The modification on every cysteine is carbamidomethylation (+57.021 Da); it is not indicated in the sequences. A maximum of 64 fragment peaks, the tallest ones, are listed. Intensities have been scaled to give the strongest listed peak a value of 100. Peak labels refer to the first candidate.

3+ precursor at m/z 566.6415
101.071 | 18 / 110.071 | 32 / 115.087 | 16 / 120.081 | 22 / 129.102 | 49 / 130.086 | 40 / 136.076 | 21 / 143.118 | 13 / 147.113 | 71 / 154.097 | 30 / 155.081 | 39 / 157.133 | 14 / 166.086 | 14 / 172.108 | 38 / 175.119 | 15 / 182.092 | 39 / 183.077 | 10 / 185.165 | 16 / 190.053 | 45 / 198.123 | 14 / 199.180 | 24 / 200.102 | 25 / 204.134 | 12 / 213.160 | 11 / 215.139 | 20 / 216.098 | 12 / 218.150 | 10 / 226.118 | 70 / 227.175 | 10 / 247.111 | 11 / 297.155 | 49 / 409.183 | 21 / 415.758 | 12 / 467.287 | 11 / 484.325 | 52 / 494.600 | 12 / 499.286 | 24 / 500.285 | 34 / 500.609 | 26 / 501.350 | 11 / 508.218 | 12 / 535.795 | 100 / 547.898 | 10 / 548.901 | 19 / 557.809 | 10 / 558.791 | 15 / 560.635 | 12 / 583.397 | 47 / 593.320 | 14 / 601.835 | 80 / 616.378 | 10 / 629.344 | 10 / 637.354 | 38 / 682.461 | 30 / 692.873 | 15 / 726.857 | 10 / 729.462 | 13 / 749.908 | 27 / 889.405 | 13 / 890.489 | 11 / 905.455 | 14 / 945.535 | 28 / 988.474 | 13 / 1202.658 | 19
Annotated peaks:
- y1 +R, 175.119
- y4 +PVL, 484.325
- y5 +V, 583.397
- y6 +V, 682.461
- y8++ +NH, 467.287
- y11 +PGD, 1202.658
- y11++, 601.835
- y12++ +A, 637.354
- y14++ +PQ, 749.908
- b2 +QA, 200.102
- b3 +P, 297.155
- y11-NH3++, 593.320
- y13-NH3++, 692.873
- b2-H2O, 182.092
- b2-NH3, 183.077
- a1, 101.071
- a2, 172.108
- precursor-H2O+++, 560.635
- int(APG), 226.118
- H immonium, 110.071
Putative peptide: QAPQAPGDNHVVPVLR (99%)
Modifications: none; From protein: Major vault protein (MVP, Q14764); Residues: 878-893; Organism: Homo sapiens; Precursor neutral mass: 1696.903 Da; Order taken from the database: Q1-A2, P6-D8, N9-H10, P13-L15

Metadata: Species: Homo sapiens. Sample conditions: material: colorectal tissue, microdissected cells (FFPE); clinical group: adenoma. MS/MS fragmentation: HCD.